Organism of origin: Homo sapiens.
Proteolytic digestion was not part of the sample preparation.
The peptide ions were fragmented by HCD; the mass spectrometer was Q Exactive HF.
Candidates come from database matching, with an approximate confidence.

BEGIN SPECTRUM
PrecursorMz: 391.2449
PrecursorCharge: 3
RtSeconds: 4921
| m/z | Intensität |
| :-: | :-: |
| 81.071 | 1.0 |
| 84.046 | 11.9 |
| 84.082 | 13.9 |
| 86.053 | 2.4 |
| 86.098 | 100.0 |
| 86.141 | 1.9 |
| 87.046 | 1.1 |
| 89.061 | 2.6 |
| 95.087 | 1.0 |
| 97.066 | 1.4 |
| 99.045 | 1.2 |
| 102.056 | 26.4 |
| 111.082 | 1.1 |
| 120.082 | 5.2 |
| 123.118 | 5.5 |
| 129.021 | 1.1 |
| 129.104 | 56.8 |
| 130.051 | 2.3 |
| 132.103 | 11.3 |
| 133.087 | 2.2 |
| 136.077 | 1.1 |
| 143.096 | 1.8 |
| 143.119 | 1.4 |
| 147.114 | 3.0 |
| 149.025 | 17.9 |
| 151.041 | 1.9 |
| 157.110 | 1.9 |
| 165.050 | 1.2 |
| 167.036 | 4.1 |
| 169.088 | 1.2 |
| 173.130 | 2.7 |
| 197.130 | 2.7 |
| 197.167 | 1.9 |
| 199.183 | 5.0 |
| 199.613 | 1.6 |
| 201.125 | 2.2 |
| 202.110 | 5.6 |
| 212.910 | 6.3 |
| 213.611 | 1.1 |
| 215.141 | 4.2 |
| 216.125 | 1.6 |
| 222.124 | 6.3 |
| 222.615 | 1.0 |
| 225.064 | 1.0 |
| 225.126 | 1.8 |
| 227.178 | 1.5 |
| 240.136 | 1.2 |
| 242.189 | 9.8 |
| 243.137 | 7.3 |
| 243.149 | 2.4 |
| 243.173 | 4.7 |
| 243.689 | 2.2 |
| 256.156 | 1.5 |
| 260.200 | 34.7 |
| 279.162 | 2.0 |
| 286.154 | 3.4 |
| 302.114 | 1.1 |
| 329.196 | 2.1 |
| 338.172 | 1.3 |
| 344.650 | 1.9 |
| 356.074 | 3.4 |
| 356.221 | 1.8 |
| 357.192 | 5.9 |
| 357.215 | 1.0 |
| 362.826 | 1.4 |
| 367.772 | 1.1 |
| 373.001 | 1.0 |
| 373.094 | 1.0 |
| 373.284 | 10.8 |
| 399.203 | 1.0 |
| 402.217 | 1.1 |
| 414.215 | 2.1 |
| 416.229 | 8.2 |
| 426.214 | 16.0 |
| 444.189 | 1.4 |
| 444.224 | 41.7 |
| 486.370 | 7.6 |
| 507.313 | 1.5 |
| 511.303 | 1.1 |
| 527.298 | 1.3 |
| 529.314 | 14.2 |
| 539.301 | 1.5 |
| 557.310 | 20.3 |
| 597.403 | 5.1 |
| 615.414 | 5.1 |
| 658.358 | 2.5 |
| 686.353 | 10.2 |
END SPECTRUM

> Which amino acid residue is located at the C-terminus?
Leucine or isoleucine, i.e. L/I.

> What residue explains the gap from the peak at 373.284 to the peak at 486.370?
Gap 113.086: leucine or isoleucine (L/I), residue mass 113.084.

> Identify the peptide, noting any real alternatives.
REASLELIKL - 0.99

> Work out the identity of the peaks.
84.046 immonium E-H2O
84.082 immonium K-NH3
86.098 immonium L/I
102.056 immonium E
132.103 y1
173.130 SL-CO internal
199.183 LI-CO internal
201.125 SL internal
213.611 b4-H2O²⁺
215.141 LE-CO internal
222.615 b4²⁺
225.126 LE-H2O internal
227.178 LI internal
242.189 y2-H2O
243.137 LE internal
243.173 y2-NH3
243.689 y4²⁺
260.200 y2
279.162 b5²⁺
286.154 b2
329.196 a3
356.221 LEL internal
357.192 b3
373.284 y3
416.229 a4
426.214 b4-H2O
444.224 b4
486.370 y4
529.314 a5
539.301 b5-H2O
557.310 b5
597.403 y5-H2O
615.414 y5
658.358 a6
686.353 b6

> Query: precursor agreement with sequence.
The error is +13.3 ppm relative to the theoretical m/z of 391.2397.

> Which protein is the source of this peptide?
TBC1 domain family member 12 (TBC1D12, O60347), residues 540 to 549 (other genes whose proteins hold it: 1).